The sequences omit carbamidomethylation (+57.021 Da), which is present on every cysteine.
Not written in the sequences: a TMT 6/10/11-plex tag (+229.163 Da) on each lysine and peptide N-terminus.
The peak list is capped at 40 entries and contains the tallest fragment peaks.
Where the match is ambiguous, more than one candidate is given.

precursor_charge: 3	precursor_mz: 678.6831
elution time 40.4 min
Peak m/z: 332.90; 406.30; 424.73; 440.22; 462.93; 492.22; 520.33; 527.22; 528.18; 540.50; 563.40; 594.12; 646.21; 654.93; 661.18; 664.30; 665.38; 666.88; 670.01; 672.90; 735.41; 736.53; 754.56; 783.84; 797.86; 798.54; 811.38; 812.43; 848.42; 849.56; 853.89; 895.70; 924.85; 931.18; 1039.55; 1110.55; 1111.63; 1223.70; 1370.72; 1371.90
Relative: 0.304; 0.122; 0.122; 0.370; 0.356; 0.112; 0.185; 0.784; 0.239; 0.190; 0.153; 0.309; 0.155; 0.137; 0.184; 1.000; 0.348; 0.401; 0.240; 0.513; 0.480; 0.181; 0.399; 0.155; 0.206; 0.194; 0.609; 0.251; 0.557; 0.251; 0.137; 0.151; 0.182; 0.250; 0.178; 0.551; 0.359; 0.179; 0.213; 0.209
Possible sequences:
#1 VYADGIFDLFHSGHAR | 99%
Modifications: only the fixed ones; Molecular formula: C91[13C]4H137N24[15N]O25; Calculated monoisotopic mass: 2033.0322 Da; Precursor error: -2.3 ppm; Bonds covered: 11 of 15; Neutral mass: 2033.027 Da
Interpreted peaks: 332.90 [y6++], 406.30 [y7++], 424.73 [b6++], 440.22 [y4], 462.93 [y8++], 492.22 [b2], 520.33 [y9++], 527.22 [y5], 528.18 [y5 isotope], 563.40 [b3], 594.12 [y10++], 646.21 [y6-H2O], 664.30 [y6], 665.38 [y6 isotope], 670.01 [y12-H2O++], 672.90 [prec-H2O+++], 735.41 [b5], 754.56 [b11++], 797.86 [b12++], 811.38 [y7], 812.43 [y7 isotope], 848.42 [b6], 849.56 [b6 isotope], 853.89 [y15++], 1039.55 [y9], 1110.55 [b8], 1111.63 [b8 isotope], 1223.70 [b9], 1370.72 [b10], 1371.90 [b10 isotope]

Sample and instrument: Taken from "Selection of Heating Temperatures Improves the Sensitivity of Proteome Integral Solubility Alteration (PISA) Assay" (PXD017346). The specimen is from Homo sapiens. Sample conditions: material: cell line lysate. The proteins underwent trypsin digestion. Instrument and fragmentation method: Orbitrap Fusion, CID. Expect fragment mass errors of up to 0.5 m/z.